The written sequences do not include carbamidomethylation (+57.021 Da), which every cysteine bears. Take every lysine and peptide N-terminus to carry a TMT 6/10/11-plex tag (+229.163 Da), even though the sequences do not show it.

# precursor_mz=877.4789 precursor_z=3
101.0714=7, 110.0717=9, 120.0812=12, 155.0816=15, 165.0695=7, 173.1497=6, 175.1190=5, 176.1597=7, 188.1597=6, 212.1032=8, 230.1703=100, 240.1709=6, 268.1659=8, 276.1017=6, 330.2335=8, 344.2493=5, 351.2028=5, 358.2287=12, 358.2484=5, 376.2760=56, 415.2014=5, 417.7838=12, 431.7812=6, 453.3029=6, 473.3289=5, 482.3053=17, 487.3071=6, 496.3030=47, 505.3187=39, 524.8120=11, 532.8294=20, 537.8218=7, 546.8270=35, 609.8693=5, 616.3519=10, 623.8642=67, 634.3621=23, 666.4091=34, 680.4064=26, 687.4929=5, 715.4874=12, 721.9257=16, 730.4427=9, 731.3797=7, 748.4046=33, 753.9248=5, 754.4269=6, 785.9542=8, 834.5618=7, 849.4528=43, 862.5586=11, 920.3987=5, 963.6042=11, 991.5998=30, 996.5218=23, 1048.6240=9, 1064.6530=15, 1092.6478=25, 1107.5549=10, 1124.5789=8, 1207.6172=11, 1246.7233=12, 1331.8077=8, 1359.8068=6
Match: QKFETPGIM(ox)QFTNEEK (secure, 99%)
Chemical formula: C109[13C]12H191N24[15N]3O35S; Error: +4.5 ppm; Explained intensity: 78%; Bonds covered: 14 of 15; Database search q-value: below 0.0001; Order taken from the database: P6-G7
Labelled peaks: 230.1703 tag ion | 623.8642 b7 2+ | 376.2760 y1 | 496.3030 b4 2+ | 849.4528 y5 | 505.3187 y2 | 546.8270 b5 2+ | 748.4046 y4 | 991.5998 b4 | 680.4064 b8 2+ | 1092.6478 b5 | 634.3621 y3 | 996.5218 y6 | 1064.6530 a5 | 155.0816 int(PG) | 715.4874 b2 | 1246.7233 b7 | 120.0812 immonium F | 358.2287 b1 | 1207.6172 y8-CH4SO | 963.6042 a4 | 862.5586 b3 | 616.3519 y3-H2O | 1107.5549 y7-NH3 | 1124.5789 y7 | 268.1659 int(PGI) | 1331.8077 a8 | 330.2335 a1 | 537.8218 b5-H2O 2+ | 834.5618 a3 | 101.0714 immonium Q | 731.3797 y4-NH3 | 1359.8068 b8 | 754.4269 b9 2+ M+1 | 431.7812 b3 2+ | 487.3071 y2-H2O | 276.1017 int(M(ox)Q) | 687.4929 a2 | 358.2484 b2 2+ | 753.9248 b9 2+ | 415.2014 int(PGIM(ox))

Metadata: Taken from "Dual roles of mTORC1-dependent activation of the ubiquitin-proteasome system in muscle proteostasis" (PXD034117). The sample is from Mus musculus. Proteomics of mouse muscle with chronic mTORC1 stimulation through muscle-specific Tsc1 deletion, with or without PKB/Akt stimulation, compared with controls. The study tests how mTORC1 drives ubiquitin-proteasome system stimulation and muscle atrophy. Recorded for this sample: material: skeletal muscle. Digestion protease: trypsin. Data were collected on Q Exactive HF.